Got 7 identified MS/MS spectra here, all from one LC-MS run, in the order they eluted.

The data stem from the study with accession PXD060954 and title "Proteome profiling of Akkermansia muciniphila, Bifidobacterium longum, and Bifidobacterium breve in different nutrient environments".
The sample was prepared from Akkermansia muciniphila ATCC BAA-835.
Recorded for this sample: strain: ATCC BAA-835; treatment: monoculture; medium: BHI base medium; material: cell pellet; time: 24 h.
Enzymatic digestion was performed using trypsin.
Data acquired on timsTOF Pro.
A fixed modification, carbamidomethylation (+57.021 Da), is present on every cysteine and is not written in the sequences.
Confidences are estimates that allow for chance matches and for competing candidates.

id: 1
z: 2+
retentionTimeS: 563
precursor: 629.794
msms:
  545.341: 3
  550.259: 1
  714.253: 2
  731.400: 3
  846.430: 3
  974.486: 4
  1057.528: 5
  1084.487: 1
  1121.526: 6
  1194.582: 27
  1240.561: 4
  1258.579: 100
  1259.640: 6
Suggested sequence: HM(+15.99)QDADALSVR
Confidence in the match: 0.90
Competing matches: none in contention
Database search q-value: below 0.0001
From protein: Pyridoxine 5'-phosphate synthase (pdxJ, B2URE7)
Order not fixed by the main ion series: A5-D6, A7-V10
Peak assignments: 1258.58 = prec, 1121.53 = y10, 1057.53 = y10-CH4SO, 974.49 = y9, 731.40 = y7, 545.34 = y5, 846.43 = y8, 714.25 = b6, 1084.49 = b10

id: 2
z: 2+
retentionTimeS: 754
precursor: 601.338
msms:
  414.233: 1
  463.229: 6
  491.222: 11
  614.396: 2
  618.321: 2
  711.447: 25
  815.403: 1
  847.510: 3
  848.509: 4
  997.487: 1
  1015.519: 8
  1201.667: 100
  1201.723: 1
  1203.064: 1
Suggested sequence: (-17.03)-QELHPQVVIR
Confidence in the match: 0.90
Competing matches: none in contention
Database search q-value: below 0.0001
From protein: DNA-directed RNA polymerase subunit beta' (rpoC, B2UQY1)
Order not fixed by the main ion series: Q1-L3, Q6-V7, V8-R10
Peak assignments: 1201.67 = prec, 711.45 = y6, 491.22 = b4, 463.23 = a4, 848.51 = y7, 614.40 = y5, 815.40 = b7

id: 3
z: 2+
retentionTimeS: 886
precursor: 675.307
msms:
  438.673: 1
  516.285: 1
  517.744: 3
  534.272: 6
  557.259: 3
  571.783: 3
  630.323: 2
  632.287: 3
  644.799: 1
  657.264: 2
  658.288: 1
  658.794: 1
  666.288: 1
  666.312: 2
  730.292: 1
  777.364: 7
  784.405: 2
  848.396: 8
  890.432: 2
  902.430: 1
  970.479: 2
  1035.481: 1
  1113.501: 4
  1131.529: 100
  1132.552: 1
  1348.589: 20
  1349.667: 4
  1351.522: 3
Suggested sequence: SMPWAM(+15.99)NNINR
Confidence in the match: 0.99
Competing matches: none in contention
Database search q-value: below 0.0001
From protein: NADH dehydrogenase (Quinone) (Amuc_1612, B2ULY8)
Order not fixed by the main ion series: S1-M2, N8-R11
Peak assignments: 1131.53 = y9, 848.40 = y7, 777.36 = y6, 517.74 = y8 2+, 784.41 = y7-CH4SO, 970.48 = y8-CH4SO, 630.32 = y5, 730.29 = internal-PWAM(+15.99)NN, 666.29 = prec-H2O 2+, 516.29 = y4

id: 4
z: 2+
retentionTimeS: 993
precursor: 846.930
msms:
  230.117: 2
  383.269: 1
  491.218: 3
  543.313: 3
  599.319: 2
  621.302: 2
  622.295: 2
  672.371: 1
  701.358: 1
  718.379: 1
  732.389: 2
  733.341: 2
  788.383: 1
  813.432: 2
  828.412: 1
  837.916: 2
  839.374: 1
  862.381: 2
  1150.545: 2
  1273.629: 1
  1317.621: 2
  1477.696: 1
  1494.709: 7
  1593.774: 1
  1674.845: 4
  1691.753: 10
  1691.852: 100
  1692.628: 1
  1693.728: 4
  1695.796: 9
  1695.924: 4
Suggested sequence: VVIASM(+15.99)TIEEINSDR
Confidence in the match: 0.90
Competing matches: none in contention
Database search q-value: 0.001
From protein: Band 7 protein (Amuc_0578, B2UPD8)
Order not fixed by the main ion series: I3-A4, S5-T7, E10-I11, N12-R15
Peak assignments: 1494.71 = y13, 491.22 = y4, 862.38 = y7, 837.92 = prec-H2O 2+, 733.34 = y6, 1317.62 = y12-CH4SO, 599.32 = b6-H2O, 1593.77 = y14, 1477.70 = y13-NH3, 718.38 = b7, 788.38 = y14-H2O 2+, 383.27 = b4

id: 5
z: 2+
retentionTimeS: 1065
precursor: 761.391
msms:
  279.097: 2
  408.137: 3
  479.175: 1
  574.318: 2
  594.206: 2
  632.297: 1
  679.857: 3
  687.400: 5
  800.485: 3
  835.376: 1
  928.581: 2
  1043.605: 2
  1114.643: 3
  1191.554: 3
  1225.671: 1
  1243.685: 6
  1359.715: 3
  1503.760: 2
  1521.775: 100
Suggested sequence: YDEADKLLQDAIK
Confidence in the match: 0.99
Competing matches: none in contention
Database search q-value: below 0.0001
From protein: Type II and III secretion system protein (Amuc_1098, B2UR39)
Order not fixed by the main ion series: Q9-D10, A11-K13
Peak assignments: 1521.78 = prec, 1243.69 = y11, 687.40 = y6, 800.49 = y7, 1114.64 = y10, 679.86 = y12 2+, 408.14 = b3, 1191.55 = b10, 928.58 = y8, 574.32 = y5, 594.21 = b5, 279.10 = b2, 1043.61 = y9, 1225.67 = y11-H2O, 835.38 = b7, 479.18 = b4

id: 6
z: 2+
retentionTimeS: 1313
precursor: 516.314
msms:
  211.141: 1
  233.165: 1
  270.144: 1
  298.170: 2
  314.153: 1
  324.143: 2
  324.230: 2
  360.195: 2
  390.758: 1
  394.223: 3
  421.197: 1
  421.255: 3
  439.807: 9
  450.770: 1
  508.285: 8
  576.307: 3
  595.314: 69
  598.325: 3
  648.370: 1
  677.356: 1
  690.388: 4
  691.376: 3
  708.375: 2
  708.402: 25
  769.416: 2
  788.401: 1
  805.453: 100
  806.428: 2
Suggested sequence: LLPLSSFVR
Confidence in the match: 0.99
Competing matches: none in contention
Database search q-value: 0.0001
From protein: Transporter, hydrophobe/amphiphile efflux-1 (HAE1) family (Amuc_0890, B2UQI8)
Order not fixed by the main ion series: F7-R9
Peak assignments: 805.45 = y7, 595.31 = y5, 708.40 = y6, 508.29 = y4, 690.39 = y6-H2O, 421.26 = y3, 394.22 = y7-H2O 2+, 691.38 = y6-NH3, 324.23 = b3, 450.77 = y8-H2O 2+, 211.14 = internal-LP

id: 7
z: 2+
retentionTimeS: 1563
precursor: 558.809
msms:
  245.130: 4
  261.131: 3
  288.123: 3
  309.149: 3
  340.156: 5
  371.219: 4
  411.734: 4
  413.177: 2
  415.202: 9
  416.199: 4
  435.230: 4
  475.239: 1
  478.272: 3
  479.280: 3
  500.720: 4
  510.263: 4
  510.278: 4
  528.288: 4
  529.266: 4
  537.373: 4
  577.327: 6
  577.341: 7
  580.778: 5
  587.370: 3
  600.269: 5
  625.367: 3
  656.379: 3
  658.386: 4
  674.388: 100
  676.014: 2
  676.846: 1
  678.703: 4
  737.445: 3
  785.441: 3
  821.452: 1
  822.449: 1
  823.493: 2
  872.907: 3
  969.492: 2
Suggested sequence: (-17.03)-QALFPVMSIK
Confidence in the match: 0.90
Competing matches: none in contention
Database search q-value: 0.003
From protein: inorganic diphosphatase (Amuc_1225, B2URG5)
Order not fixed by the main ion series: Q1-L3, M7-K10
Peak assignments: 674.39 = y6, 415.20 = internal-PVMS, 577.34 = y5, 528.29 = internal-PVMSI, 245.13 = internal-FP, 478.27 = y4, 656.38 = y6-H2O, 821.45 = y7, 475.24 = internal-FPVM